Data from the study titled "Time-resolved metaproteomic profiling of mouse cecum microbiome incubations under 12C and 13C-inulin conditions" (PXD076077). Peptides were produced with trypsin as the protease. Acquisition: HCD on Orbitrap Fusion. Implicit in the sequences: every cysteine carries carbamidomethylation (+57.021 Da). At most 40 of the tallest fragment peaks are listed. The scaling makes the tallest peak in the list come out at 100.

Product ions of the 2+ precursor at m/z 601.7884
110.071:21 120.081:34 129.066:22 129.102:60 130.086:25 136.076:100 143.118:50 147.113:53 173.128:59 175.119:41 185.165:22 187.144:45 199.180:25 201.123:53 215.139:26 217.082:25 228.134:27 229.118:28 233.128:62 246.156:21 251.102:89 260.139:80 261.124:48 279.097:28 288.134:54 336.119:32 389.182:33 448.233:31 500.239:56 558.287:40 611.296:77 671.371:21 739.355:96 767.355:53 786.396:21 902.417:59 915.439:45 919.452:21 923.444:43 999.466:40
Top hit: TWEDLPENAK
Conf.: 99%
Modifications: none
Calculated monoisotopic mass: 1201.5615 Da
Explained intensity: 27%
Cleavages seen: 5 of 9
Residues the ladder does not order: T1-W2, P6-A9
Annotated peaks: 129.102: y_1-H2O+, 130.086: y_1-NH3+, 147.113: y_1+, 201.123: y_2-NH3+, 260.139: a_2+, 288.134: b_2+, 389.182: a_3+, 558.287: y_5+, 671.371: y_6+, 786.396: y_7+, 915.439: y_8+